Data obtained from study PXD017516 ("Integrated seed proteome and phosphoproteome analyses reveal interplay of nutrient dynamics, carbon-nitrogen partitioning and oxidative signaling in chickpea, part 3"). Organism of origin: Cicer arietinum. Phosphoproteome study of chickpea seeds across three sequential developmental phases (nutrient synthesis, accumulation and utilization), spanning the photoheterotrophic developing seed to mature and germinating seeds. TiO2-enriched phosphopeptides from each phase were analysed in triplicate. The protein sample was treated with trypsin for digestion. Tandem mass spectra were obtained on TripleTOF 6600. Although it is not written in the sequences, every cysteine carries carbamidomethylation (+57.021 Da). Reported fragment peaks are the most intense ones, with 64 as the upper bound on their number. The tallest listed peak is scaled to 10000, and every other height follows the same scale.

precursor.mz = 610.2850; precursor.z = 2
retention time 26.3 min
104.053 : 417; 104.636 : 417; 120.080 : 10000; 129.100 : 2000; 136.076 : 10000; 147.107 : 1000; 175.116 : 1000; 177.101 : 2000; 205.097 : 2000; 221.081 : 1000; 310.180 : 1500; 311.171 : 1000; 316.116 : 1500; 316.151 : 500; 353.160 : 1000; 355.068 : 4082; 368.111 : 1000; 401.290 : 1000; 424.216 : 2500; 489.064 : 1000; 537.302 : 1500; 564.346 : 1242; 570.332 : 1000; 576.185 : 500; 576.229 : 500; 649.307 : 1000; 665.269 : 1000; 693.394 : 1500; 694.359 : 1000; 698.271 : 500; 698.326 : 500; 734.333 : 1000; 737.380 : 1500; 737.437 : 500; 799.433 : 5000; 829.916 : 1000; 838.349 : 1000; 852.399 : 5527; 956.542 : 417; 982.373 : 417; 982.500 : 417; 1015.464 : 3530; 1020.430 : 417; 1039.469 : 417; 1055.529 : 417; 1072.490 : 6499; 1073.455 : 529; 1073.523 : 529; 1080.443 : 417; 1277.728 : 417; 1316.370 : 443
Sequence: FGYDEAINYK (secure, 99%)
Modifications: none
Molecular formula: C57H78N12O18
Calculated mass: 1218.5557 Da
Mass error: -0.2 ppm
Intensity explained: 57%
Order not shown by the fragments: E5-A6
Ion assignments: 120.08 -> Imm-F, 136.08 -> Imm-Y, 1072.49 -> y9, 852.40 -> y7, 1015.46 -> y8, 424.22 -> y3, 129.10 -> y1-18, 177.10 -> a2, 205.10 -> b2, 310.18 -> y2, 537.30 -> y4, 737.38 -> y6, 1073.46 -> b9